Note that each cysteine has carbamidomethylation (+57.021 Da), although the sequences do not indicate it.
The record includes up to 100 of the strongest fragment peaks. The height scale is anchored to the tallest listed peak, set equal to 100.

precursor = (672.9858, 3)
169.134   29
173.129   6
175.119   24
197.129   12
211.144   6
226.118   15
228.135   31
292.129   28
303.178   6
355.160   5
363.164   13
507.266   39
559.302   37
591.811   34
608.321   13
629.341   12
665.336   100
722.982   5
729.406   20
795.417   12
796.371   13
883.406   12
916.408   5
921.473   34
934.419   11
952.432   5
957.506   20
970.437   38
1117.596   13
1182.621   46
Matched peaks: 175.119 y1, 228.135 internal LN, 292.129 b3, 303.178 y3, 363.164 b4, 507.266 y5, 608.321 y6, 665.336 y7, 796.371 y8, 883.406 y9, 916.408 b9-18, 934.419 b9, 952.432 y10-18, 970.437 y10
Peptide call: SGFALNEQSISSMGTGFAGR
Estimated confidence: firm
Calculated mass: 2015.9371 Da | Error: -0.8 ppm | Explained intensity: 52% | Backbone bonds with an ion: 11 of 19 | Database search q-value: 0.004 | From protein: Long-chain fatty acid transporter (PP_1689, Q88M85) | Taxon: Pseudomonas putida | Neutral mass: 2015.936 Da | Cleavage: one end was not made by the enzyme | Residues the ladder does not order: S1-F3, L5-S9, G16-F17, A18-G19

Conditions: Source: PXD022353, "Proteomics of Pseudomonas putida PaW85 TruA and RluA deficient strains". The sample analysed here came from Pseudomonas putida KT2440. Sample conditions: strain: PaW85 (KT2440 isogenic); material: whole cells; genotype: rluA deletion; medium: M9 glucose + casamino acids; time: mid-log phase. Proteolysis: trypsin. MS instrument: LTQ Orbitrap XL.